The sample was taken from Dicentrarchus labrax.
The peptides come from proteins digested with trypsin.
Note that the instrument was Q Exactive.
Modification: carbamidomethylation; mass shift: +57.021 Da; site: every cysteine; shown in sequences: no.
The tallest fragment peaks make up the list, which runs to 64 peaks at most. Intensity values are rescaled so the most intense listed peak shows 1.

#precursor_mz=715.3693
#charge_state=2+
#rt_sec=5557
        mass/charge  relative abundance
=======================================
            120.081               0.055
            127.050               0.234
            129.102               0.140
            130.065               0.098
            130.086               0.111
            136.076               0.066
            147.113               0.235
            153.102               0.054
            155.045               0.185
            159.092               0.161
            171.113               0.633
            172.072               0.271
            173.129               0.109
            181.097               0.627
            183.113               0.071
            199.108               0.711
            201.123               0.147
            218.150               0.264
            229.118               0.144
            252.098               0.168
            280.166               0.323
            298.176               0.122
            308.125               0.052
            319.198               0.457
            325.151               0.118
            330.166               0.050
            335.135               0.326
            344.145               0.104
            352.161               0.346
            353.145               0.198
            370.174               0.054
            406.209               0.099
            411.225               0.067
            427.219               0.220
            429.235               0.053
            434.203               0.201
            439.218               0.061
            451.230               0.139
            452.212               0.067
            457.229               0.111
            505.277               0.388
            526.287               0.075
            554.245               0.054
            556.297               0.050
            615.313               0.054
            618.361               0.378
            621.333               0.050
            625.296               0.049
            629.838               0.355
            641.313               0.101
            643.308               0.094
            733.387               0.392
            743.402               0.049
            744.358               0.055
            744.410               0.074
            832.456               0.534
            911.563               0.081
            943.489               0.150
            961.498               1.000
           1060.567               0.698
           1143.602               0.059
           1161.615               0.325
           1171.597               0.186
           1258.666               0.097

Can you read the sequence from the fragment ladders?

The precursor, m/z 715.3693 with charge state 2+, has neutral mass 1428.724 Da.

y ladder, read from the C-terminal end, beginning with water plus a proton (19.018):
y1 147.113: +128.095 = K
y2 218.150: +71.037 = A
y3 319.198: +101.048 = T
y4 505.277: +186.079 = W
y5 618.361: +113.084 = L/I
y6 733.387: +115.026 = D
y7 832.456: +99.069 = V
y8 961.498: +129.042 = E
y9 1060.567: +99.069 = V
y10 1161.615: +101.048 = T
y11 1258.666: +97.051 = P
The whole peptide (MH+) lies 171.07 above the last y ion, matching possibly G + N

b ladder, read from the N-terminal end, beginning with a proton (1.007):
b2 172.072: +171.065 = possibly G + N
b4 370.174: +198.102 = possibly P + T

Partial sequence: [171.065 Da]PTVEVDLWTAK. L = Leu or Ile.

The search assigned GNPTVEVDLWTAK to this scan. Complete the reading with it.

171.065: GN, 171.064 by calculation
Calculated mass 1428.725 Da; observed 1428.724 Da.

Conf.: 99%
Peak labels:
129.102 → y1-H2O
130.086 → y1-NH3
147.113 → y1
155.045 → b2-NH3
159.092 → imm. W
171.113 → int. PT-CO
172.072 → b2
181.097 → int. PT-H2O
199.108 → int. PT
201.123 → y2-NH3
218.150 → y2
229.118 → int. VE
252.098 → b3-NH3
280.166 → int. PTV-H2O
298.176 → int. PTV
319.198 → y3
330.166 → int. TVE
344.145 → int. EVD
352.161 → b4-H2O
353.145 → b4-NH3
370.174 → b4
427.219 → int. PTVE
429.235 → int. TVEV
451.230 → b5-H2O
452.212 → b5-NH3
457.229 → int. EVDL
505.277 → y4
526.287 → int. PTVEV
618.361 → y5
629.838 → y11^2+
641.313 → int. PTVEVD
733.387 → y6
832.456 → y7
943.489 → y8-H2O
961.498 → y8
1060.567 → y9
1143.602 → y10-H2O
1161.615 → y10
1258.666 → y11